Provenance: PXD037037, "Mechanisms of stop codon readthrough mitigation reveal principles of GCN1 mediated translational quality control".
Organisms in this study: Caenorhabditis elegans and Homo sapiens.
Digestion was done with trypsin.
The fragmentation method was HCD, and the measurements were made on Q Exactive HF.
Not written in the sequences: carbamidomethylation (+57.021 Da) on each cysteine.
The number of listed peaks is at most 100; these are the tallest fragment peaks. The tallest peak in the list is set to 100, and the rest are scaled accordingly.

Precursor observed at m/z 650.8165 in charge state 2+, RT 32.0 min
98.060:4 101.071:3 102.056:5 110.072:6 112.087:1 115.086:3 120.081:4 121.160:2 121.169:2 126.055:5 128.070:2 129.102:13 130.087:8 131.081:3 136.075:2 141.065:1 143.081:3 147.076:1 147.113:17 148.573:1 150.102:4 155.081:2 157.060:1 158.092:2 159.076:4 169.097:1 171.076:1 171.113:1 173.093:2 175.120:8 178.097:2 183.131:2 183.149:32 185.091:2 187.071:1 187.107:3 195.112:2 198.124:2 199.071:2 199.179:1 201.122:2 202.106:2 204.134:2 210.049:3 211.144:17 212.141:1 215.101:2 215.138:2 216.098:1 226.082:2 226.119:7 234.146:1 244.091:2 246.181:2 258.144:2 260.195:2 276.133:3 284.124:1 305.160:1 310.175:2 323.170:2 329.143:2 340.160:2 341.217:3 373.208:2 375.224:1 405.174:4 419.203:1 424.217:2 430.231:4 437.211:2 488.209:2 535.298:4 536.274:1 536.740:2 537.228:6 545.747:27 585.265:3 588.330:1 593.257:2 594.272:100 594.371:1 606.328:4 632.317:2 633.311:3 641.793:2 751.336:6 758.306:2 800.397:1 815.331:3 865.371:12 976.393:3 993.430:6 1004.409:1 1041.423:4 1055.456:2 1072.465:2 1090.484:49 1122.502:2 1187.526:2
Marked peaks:
- y1 +K, 147.113
- y3 +PE, 373.208
- y4 +G, 430.231
- y5 +M[Dioxidation], 593.257
- y7 +TG, 751.336
- y8 +N, 865.371
- y9 +Q, 993.430
- y10 +P, 1090.484
- y10++, 545.747
- y11 +P, 1187.526
- y11++, 594.272
- b2 +LP, 211.144
- y1-H2O, 129.102
- y1-NH3, 130.087
- y2-H2O, 258.144
- y9-NH3, 976.393
- y9-H2O++, 488.209
- y10-H2O, 1072.465
- y10-H2O++, 536.740
- y10-NH3++, 537.228
- y11-H2O++, 585.265
- a2, 183.149
- internal TG-CO, 131.081
- internal TG-H2O, 141.065
- internal GP, 155.081
- internal TG, 159.076
- internal PP, 195.112
- internal PQ-CO, 198.124
- internal NT, 216.098
- internal PQ, 226.119
- internal GPE, 284.124
- internal PPQ, 323.170
- internal PQN, 340.160
- internal PPQN, 437.211
- immonium Q, 101.071
- immonium E, 102.056
First choice: LPPQNTGM[Dioxidation]GPEK (90%)
Elemental formula: C54H89N15O20S
Backbone bonds with an ion: 9 of 11
Protein: Large ribosomal subunit protein uL10 (rplp-0, Q93572)
Residues: 123-134
Species: Caenorhabditis elegans
Precursor neutral mass: 1299.618 Da
Order not fixed by the main ion series: T6-G7, P10-E11